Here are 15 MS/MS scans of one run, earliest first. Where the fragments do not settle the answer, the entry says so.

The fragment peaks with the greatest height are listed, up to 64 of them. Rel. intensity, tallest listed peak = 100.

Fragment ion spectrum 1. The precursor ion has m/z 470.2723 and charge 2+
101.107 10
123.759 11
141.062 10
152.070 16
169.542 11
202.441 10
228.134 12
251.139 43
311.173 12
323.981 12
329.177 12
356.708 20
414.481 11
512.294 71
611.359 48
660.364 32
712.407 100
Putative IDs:
#1 GGITVSHLR [more likely than not]
Fragment assignments: b3 228.134, b4-18 311.173, b4 329.177, y6^2 356.708, y4 512.294, y5 611.359, y6 712.407

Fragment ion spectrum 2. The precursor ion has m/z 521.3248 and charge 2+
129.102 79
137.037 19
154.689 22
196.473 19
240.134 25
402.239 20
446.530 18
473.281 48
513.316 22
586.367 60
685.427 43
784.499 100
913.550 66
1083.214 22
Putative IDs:
#1 KEVVLAGAVR [almost certain]
Mass error: +0.8 ppm
Peptide ends: one end was not made by the enzyme
Fragment assignments: b2-18 240.134, y4 402.239, y5 473.281, y6 586.367, y7 685.427, y8 784.499, y9 913.550

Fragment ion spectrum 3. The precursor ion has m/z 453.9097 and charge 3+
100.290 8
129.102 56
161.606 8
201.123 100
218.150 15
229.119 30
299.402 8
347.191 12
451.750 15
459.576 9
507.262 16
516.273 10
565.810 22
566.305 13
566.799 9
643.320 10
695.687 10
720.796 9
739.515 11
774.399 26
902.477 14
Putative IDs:
#1 DLVEKGQEIEAK isolated at M+1 [almost certain]
Fragment assignments: y1-18 129.102, a2 201.123, y2 218.150, b2 229.119, y3 347.191, y8^2 451.750, y9-18^2 507.262, y9^2 516.273, y10^2 565.810, y7 774.399

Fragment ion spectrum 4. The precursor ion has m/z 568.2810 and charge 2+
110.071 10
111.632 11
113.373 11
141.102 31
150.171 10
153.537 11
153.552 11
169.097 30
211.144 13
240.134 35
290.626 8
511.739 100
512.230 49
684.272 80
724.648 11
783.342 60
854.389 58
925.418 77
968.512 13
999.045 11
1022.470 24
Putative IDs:
#1 IPAAVGDYC[+71.0371]R [more likely than not]
Fragment assignments: internal PA-28 141.102, internal PA 169.097, b2 211.144, internal PAA 240.134, y9^2 511.739, y3 512.230, y5 684.272, y6 783.342, y7 854.389, y8 925.418, y9 1022.470

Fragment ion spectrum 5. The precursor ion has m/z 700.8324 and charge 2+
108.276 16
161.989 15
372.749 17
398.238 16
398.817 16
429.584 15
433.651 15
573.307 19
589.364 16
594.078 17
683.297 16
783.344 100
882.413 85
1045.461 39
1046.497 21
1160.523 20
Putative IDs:
#1 AGLNYVSC[+71.0371]SPYR [less likely]
Fragment assignments: y6 783.344, y7 882.413, y8 1045.461

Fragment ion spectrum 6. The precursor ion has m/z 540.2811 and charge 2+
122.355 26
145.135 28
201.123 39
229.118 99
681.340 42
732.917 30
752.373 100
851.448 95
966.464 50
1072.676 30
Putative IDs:
#1 IDVAC[+71.0371]NFVK [more likely than not]
Fragment assignments: a2 201.123, b2 229.118, y5 681.340, y6 752.373, y7 851.448, y8 966.464

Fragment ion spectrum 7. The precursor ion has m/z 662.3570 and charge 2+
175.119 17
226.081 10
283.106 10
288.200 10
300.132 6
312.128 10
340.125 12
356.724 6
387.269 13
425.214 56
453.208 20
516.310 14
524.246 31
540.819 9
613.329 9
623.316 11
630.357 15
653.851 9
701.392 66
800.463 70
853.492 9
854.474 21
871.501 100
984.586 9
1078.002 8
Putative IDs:
#1 GGE[-18.0106]GGIAVANEVIR [highly likely]
Mass error: +3.9 ppm
Fragment assignments: y1 175.119, b3 226.081, b4 283.106, y2 288.200, a5 312.128, b5 340.125, y3 387.269, a6 425.214, b6 453.208, y4 516.310, b7 524.246, y11-18^2 540.819, y5-17 613.329, b8 623.316, y5 630.357, y6 701.392, y7 800.463, y8-18 853.492, y8-17 854.474, y8 871.501, y9 984.586

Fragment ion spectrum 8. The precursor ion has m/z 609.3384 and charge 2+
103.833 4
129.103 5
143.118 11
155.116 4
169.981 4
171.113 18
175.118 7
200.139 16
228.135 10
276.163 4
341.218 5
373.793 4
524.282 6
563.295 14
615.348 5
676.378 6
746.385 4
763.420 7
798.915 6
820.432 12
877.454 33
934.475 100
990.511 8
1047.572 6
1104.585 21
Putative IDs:
#1 IGIGGGSIC[+71.0371]ITR [more likely than not]
Fragment assignments: a2 143.118, b2 171.113, y1 175.118, internal GIG 228.135, y2 276.163, b4 341.218, y10^2 524.282, y4 563.295, y5 676.378, y6-17 746.385, y6 763.420, y7 820.432, y8 877.454, y9 934.475, y10 1047.572, y11 1104.585

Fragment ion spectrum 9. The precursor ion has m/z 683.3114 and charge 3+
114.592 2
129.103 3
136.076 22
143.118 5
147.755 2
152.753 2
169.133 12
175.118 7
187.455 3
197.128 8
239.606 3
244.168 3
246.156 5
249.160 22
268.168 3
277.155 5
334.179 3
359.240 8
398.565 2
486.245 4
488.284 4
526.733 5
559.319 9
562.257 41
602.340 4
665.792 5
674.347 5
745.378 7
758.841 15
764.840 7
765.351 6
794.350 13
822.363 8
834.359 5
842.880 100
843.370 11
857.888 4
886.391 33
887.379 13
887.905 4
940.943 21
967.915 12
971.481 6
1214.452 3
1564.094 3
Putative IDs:
#1 IYGADGVDYTPEADAEIAR plus a sodium ion in place of a proton (+21.982 Da), site not determined [highly likely]
Fragment assignments: imm Y 136.076, y1 175.118, y2 246.156, a2 249.160, b2 277.155, b3 334.179, y3 359.240, y9^2 486.245, y4 488.284, y5 559.319, y6 674.347, y7 745.378, y14^2 764.840, y15^2 822.363, y16^2 857.888, y17^2 886.391, y18^2 967.915, y9 971.481

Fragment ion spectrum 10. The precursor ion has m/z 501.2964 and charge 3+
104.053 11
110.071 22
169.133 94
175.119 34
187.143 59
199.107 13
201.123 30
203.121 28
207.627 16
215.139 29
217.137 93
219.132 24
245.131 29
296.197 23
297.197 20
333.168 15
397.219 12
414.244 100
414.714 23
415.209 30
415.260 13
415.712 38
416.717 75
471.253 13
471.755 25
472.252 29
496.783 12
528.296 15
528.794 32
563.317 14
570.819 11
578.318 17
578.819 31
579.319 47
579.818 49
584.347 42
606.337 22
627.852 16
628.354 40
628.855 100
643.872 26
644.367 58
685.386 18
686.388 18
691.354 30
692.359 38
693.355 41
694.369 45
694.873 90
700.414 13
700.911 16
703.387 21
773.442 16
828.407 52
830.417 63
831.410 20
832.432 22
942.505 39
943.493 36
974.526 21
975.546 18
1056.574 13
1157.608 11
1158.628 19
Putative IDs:
#1 TLGRFQLTGIPAAR isolated at M+1 [almost certain]
Fragment assignments: y1 175.119, a2 187.143, y4^2 207.627, b2 215.139, y4-17 397.219, y4 414.244, y10-18^2 528.296, y10-17^2 528.794, y6 584.347, b12^2 628.354, b12^2 iso1 628.855, y12^2 643.872, y7 685.386, y7 iso1 686.388, y13^2 700.414, y13^2 iso1 700.911, b6 703.387, b9 974.526, y10-17 1056.574

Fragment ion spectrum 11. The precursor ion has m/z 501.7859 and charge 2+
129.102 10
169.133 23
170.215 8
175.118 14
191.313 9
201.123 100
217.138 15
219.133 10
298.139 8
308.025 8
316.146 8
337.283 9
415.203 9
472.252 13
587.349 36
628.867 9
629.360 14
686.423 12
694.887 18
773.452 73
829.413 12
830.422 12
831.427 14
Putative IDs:
#1 DISVGEIIR isolated at M+1 [almost certain]
Fragment assignments: y1 175.118, a2 201.123, b3-18 298.139, b3 316.146, y5 587.349, y6 686.423, y7 773.452

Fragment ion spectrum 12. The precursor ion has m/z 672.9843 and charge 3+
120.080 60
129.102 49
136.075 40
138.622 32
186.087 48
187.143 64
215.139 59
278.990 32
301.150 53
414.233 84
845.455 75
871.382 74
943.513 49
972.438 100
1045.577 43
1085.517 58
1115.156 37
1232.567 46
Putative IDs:
#1 LTGYDAYFLTGTDEHGQK isolated at M+1 [highly likely]
Fragment assignments: imm F 120.080, y1-18 129.102, imm Y 136.075, internal GQ 186.087, a2 187.143, b2 215.139, y8 871.382, y9 972.438, y10 1085.517, y11 1232.567

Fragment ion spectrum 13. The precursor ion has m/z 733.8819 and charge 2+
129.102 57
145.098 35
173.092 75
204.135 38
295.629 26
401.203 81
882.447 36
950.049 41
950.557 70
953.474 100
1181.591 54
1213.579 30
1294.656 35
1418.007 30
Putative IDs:
#1 TAIDIAC[+71.0371]YDLIGK [more likely than not]
Fragment assignments: y1-18 129.102, a2 145.098, b2 173.092, y2 204.135, b4 401.203, y7 882.447, y8 953.474, y10 1181.591, y11 1294.656

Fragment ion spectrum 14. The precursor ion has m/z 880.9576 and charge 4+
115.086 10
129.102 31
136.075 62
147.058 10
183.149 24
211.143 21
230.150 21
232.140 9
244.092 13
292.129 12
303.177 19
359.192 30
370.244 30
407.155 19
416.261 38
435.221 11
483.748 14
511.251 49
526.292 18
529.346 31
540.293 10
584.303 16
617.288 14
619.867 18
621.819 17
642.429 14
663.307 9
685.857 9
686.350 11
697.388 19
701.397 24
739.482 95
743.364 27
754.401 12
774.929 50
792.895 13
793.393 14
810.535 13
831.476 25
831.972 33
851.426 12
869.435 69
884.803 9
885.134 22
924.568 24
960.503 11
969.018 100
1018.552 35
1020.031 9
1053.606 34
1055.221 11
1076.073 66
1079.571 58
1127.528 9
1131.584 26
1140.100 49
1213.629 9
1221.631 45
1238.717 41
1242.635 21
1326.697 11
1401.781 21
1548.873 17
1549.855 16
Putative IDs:
#1 TKEPGALGDPLYQDVC[+71.0371]TIFYGKENAPLIIAGR [more likely than not]
Fragment assignments: imm Y 136.075, internal PL-28 183.149, internal PL 211.143, b2 230.150, y2 232.140, internal QD 244.092, internal YQ 292.129, y3 303.177, b3 359.192, y7^2 370.244, internal YQD 407.155, y4 416.261, b9^2 435.221, b10^2 483.748, internal PGALGD 511.251, y5 529.346, b11^2 540.293, b6 584.303, internal PLYQD 617.288, y12^2 619.867, b12^2 621.819, y6 642.429, b13^2 685.857, b7 697.388, y13^2 701.397, y7 739.482, b14^2 743.364, b8 754.401, y14^2 774.929, b15^2 792.895, b15^2 iso1 793.393, y15^2 831.476, y15^2 iso1 831.972, b9-18 851.426, b9 869.435, y23^3 884.803, y23^3 iso1 885.134, y9 924.568, y17-17^2 960.503, y17^2 969.018, y18^2 1018.552, y10 1053.606, y19^2 1076.073, b11 1079.571, y20-17^2 1131.584, y20^2 1140.100, y21^2 1221.631, y12 1238.717, b12 1242.635, y23^2 1326.697, y13 1401.781

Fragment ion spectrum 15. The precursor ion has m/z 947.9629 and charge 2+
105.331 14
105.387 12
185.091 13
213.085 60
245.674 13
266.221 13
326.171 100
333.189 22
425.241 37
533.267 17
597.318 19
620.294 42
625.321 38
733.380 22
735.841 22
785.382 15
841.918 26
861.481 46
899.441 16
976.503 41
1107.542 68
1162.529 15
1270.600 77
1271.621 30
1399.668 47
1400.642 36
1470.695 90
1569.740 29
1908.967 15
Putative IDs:
#1 PDIVAEYMDKISAETGR [almost certain]
Mass error: -1.6 ppm
Peptide ends: one end was not made by the enzyme
Fragment assignments: a2 185.091, b2 213.085, b3 326.171, y3 333.189, b4 425.241, y5 533.267, y6 620.294, b6 625.321, y7 733.380, y13^2 735.841, y14^2 785.382, y15^2 841.918, y8 861.481, y16^2 899.441, y9 976.503, y10 1107.542, b10 1162.529, y11 1270.600, y12 1399.668, y13 1470.695, y14 1569.740

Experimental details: Taxonomy: Eubacterium maltosivorans. The proteins underwent trypsin digestion. Fragmentation: HCD; instrument: Orbitrap Exploris 480.